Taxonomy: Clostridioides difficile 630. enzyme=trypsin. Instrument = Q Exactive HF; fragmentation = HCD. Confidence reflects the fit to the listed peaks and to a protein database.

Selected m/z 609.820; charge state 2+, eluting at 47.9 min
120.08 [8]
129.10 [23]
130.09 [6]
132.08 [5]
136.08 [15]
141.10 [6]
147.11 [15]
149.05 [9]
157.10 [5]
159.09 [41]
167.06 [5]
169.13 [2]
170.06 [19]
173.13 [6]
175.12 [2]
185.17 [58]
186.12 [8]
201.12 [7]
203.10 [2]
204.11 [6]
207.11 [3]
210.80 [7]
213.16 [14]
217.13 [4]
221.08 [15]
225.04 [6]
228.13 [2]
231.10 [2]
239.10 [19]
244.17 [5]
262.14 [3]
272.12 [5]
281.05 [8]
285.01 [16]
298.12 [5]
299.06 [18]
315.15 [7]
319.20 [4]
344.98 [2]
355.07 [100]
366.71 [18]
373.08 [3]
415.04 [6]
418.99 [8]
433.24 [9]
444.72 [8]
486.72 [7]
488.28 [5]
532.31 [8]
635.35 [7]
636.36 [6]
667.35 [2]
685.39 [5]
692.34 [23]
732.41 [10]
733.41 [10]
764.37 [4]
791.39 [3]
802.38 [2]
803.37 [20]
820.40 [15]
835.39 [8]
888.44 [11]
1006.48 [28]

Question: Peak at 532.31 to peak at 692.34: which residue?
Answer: They sit 160.03 apart, and that matches cysteine (C) with carbamidomethylation (residue mass 160.03).

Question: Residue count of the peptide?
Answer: 10 residues in total.

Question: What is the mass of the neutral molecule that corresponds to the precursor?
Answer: A neutral mass of 1217.625 Da follows from (m/z − 1.00728) × 2.

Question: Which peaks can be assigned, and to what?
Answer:
185.17: a2
159.09: imm. W
1006.48: y8
129.10: y1-H2O
692.34: y6
803.37: y7-NH3
820.40: y7
147.11: y1
213.16: b2
433.24: y4
532.31: y5
130.09: y1-NH3
319.20: y3
802.38: y7-H2O

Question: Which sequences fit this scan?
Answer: VIWQC[Carbamidomethyl]VNATK
Est. probability: 99%